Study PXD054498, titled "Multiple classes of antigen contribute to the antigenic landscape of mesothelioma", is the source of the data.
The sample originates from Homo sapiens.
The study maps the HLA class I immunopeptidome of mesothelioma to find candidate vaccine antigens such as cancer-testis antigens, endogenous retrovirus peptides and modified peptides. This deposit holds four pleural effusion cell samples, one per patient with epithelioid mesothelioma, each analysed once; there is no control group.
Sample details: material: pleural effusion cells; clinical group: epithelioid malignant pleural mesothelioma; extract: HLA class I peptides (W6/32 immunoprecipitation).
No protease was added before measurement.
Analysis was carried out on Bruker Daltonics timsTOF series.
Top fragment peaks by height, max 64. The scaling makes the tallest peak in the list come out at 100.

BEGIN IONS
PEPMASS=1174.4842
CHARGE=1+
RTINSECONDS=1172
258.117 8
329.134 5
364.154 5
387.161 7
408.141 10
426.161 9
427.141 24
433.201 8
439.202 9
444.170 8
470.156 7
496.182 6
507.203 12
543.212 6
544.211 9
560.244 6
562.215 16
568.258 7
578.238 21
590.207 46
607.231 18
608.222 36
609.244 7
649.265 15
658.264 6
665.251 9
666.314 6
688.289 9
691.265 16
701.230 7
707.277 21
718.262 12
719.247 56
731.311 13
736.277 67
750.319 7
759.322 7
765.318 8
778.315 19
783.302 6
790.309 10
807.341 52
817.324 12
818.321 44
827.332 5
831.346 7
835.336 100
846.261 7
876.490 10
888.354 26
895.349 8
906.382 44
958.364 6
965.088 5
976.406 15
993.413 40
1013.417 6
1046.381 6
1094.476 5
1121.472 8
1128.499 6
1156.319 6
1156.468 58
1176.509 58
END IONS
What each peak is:
mz,ion
568.26,y5
731.31,y6 +Y
444.17,b4
607.23,b5 +Y
736.28,b6 +E
835.34,b7 +V
906.38,b8 +A
993.41,b9 +S
590.21,b5-NH3
718.26,b6-H2O
719.25,b6-NH3
817.32,b7-H2O
818.32,b7-NH3
888.35,b8-H2O
976.41,b9-NH3
807.34,a7
1156.47,prec-H2O
408.14,int(DYE)
507.20,int(DYEV)
Ranked matches:
- QEADYEVASY [0.99]
Mods: none
Monoisotopic mass: 1173.4826 Da
Mass error: -4.8 ppm
Explained intensity: 57%
Bond coverage: 6 of 9
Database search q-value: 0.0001
From protein: Constitutive coactivator of peroxisome proliferator-activated receptor gamma (FAM120B, Q96EK7)
Protein's organism: Homo sapiens
Precursor neutral mass: 1173.477 Da